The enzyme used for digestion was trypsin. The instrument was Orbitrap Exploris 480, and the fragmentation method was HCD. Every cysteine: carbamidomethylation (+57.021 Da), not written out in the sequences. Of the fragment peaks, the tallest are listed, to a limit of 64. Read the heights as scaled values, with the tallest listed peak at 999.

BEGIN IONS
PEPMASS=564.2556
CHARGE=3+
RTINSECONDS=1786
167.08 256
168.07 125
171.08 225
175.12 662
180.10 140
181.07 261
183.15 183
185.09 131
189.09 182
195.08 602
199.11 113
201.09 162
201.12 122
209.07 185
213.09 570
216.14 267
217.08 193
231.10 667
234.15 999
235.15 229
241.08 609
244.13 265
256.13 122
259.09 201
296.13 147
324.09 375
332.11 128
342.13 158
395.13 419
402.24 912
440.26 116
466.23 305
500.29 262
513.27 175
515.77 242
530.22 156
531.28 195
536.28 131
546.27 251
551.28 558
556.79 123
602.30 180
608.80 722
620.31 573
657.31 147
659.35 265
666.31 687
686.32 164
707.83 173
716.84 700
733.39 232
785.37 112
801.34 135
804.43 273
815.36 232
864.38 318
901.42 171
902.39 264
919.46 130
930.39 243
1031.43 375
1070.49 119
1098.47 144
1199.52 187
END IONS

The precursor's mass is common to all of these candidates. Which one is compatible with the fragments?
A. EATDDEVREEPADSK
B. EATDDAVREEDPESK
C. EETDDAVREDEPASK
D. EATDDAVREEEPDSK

Candidate C. Match counts for b and y ions: 4 for A, 2 for B, 10 for C and 2 for D.

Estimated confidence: 99%
Explained peaks: y2 (234.15), y4 (402.24), y11(2+) (608.80), y13(2+) (716.84), y12(2+) (666.31), a2 (231.10), b2-H2O (241.08), y10(2+) (551.28), y8(2+) (466.23), y2-H2O (216.14), y9(2+) (515.77), b2 (259.09), y5 (531.28), int(TD) (217.08), int(TD-CO) (189.09), y5-H2O (513.27), y13-H2O(2+) (707.83), b3-H2O (342.13), int(REDE) (530.22), y12-H2O(2+) (657.31), int(TDD) (332.11), int(PAS) (256.13)